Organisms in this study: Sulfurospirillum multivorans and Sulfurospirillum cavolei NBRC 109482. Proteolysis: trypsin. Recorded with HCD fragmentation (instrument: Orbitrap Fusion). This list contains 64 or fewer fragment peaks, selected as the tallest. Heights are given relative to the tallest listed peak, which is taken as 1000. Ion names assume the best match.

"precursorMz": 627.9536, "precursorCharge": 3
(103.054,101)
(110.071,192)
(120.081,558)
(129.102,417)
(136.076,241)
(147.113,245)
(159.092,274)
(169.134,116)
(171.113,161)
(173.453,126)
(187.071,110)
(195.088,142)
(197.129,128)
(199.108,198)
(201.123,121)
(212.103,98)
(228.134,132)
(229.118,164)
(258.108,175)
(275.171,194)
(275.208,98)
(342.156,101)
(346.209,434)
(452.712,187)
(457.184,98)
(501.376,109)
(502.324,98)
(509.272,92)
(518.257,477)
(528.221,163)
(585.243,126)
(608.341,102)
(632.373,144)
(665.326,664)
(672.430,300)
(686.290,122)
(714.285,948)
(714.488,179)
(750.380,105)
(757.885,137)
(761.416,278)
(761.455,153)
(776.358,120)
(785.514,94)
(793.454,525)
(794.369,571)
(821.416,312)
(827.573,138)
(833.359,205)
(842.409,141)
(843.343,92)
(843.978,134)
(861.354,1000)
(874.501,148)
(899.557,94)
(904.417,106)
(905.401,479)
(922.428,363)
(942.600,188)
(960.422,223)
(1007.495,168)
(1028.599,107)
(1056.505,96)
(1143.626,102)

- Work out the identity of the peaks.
  y1 +K: 147.113
y3 +GA: 275.171
y4 +A: 346.209
y6 +GD: 518.257
y7 +F: 665.326
y8 +E: 794.369
y9 +Q: 922.428
b2 +GH: 195.088
b3 +F: 342.156
b4 +D: 457.184
b5 +A: 528.221
b6 +G: 585.243
b7 +E: 714.285
b8 +F: 861.354
b9 +V: 960.422
y1-H2O: 129.102
y2-NH3: 201.123
y8-H2O: 776.358
y9-H2O: 904.417
y9-NH3: 905.401
y9-H2O++: 452.712
b8-H2O: 843.343
a7: 686.290
a8: 833.359
int DA: 187.071
int VQ: 228.134
int QE: 258.108
imm H: 110.071
imm F: 120.081

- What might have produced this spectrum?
  GHFDAGEFVQEFGDAGAK
Conf.: 99%
Probably mixed in: VPTPNVSM[+15.9949]VDLNVLLKK [z=3] - b2 197.129, y2 275.208, y4 501.376, b5 509.272, b6 608.341, y6 714.488, y7 827.573, b8 842.409, y8 942.600, b10 1056.505